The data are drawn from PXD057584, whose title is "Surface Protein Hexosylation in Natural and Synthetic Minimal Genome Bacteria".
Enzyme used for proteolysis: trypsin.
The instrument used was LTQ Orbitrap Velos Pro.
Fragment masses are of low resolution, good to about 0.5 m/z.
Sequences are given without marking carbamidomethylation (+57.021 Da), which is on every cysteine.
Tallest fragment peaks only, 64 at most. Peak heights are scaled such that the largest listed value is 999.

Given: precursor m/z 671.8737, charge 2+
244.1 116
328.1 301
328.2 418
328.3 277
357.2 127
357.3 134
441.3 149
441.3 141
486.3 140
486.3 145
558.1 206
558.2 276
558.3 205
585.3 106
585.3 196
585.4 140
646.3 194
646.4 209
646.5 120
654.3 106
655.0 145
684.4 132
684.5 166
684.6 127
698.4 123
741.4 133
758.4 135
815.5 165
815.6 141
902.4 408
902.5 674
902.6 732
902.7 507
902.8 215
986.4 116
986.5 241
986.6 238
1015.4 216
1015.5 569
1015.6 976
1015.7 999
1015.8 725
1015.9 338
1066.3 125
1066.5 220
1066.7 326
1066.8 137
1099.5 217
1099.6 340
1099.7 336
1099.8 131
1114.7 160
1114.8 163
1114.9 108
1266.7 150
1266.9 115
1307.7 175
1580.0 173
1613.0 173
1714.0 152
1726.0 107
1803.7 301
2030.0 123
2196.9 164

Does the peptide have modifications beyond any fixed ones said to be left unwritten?
No modifications to list.

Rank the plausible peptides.
NNVISMVVEIPK
Certainty: 0.99
Not ruled out: -

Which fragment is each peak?
244.1 -> y2 | 357.3 -> y3 | 486.3 -> y4 | 585.3 -> y5 | 684.5 -> y6 | 815.5 -> y7 | 902.6 -> y8 | 1015.7 -> y9 | 1114.8 -> y10 | 558.2 -> y10^2 | 328.2 -> b3 | 441.3 -> b4 | 758.4 -> b7 | 986.5 -> b9 | 1099.6 -> b10 | 741.4 -> b7-NH3

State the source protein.
Inorganic pyrophosphatase (ppa, A0AAE2JTF1, Mycoplasma mycoides), residues 3 to 14.

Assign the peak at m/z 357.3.
m/z 357.3: y3, the last 3 residues (IPK), charge 1+.

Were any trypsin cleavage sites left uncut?
Missed sites: 0.

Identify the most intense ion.
At m/z 1015.7: y9, corresponding to the last 9 residues (ISMVVEIPK), charge 1+.